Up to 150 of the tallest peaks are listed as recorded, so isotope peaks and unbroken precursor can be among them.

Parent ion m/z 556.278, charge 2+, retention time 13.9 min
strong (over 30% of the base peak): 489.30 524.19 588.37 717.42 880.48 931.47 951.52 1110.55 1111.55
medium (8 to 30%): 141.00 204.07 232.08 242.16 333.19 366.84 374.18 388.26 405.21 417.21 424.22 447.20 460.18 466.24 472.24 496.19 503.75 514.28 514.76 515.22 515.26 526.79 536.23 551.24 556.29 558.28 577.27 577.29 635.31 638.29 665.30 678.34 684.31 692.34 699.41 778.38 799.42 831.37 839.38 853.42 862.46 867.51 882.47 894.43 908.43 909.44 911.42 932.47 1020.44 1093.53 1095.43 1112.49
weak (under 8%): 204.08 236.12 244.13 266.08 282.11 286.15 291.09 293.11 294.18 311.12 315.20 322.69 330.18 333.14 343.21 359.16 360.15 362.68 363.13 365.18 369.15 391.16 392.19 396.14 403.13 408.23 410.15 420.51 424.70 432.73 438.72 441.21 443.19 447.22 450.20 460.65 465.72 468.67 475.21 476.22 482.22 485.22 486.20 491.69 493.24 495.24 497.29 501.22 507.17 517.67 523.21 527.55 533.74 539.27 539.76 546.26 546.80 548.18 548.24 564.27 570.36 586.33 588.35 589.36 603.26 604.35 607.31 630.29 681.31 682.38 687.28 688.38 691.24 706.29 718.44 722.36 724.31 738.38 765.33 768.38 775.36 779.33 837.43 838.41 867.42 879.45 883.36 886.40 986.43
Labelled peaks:
204.08 → a2
232.08 → b2
388.26 → y4
489.30 → y5
496.19 → a4
524.19 → b4
570.36 → y6-H2O
588.37 → y6
699.41 → y7-H2O
706.29 → b6-H2O
717.42 → y7
862.46 → y8-H2O
880.48 → y8
951.52 → y9
1111.55 → prec
Proposed sequence: C[+57.0215]AYEVTAAVK
Chance of being right: 99%
Other contenders: -
Molecular formula: C48H78N12O16S
Monoisotopic mass: 1110.5379 Da
Intensity explained: 27%
Backbone bonds with an ion: 6 of 9
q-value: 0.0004

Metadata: Protease: trypsin. The peptides were measured on timsTOF Pro.